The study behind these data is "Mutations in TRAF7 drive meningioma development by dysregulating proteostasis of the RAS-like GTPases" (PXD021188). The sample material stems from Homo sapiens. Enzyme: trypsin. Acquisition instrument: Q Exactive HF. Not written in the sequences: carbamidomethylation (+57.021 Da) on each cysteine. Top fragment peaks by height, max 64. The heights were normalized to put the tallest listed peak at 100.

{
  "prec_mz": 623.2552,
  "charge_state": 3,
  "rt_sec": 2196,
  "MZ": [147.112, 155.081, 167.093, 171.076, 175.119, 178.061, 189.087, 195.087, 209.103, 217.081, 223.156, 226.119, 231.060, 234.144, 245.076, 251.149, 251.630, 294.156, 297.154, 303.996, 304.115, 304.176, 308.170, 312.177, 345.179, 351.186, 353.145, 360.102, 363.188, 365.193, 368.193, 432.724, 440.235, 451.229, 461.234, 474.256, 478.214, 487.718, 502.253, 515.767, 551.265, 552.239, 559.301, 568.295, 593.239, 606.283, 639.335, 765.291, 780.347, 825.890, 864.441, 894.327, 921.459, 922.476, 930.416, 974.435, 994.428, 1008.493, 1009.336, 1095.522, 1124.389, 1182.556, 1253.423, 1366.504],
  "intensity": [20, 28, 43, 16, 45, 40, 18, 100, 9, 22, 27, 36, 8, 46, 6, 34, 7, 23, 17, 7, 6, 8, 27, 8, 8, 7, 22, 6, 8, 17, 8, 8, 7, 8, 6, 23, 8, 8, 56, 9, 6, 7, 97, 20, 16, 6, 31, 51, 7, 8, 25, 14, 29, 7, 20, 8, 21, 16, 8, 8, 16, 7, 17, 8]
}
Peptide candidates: {"GHVAHLEDDEGDDDESK": "99%"}
Monoisotopic mass: 1866.7504 Da | Precursor mass error: -3.5 ppm | Intensity explained: 53% | Bonds covered: 13 of 16 | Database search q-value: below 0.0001 | Source protein: Mitogen-activated protein kinase kinase kinase kinase 3 (MAP4K3, Q8IVH8) | Protein's organism: Homo sapiens | Precursor neutral mass: 1866.744 Da | Stretches of unproven order: G1-H2, G11-D12
What each peak is: y1+ (147.11); a2+ (167.09); int(ES-CO) (189.09); b2+ (195.09); int(AH) (209.10); int(ES) (217.08); int(HL-CO) (223.16); int(DD) (231.06); y2+ (234.14); int(ED) (245.08); int(HL) (251.15); b5++ (251.63); b3+ (294.16); b6++ (308.17); y3-H2O+ (345.18); int(EDD) (360.10); y3+ (363.19); b4+ (365.19); int(AHLE) (451.23); a5+ (474.26); y4+ (478.21); b9++ (487.72); b5+ (502.25); b10++ (552.24); y5+ (593.24); y7+ (765.29); y8+ (894.33); b9+ (974.44); y10+ (1124.39); y11+ (1253.42); y12+ (1366.50)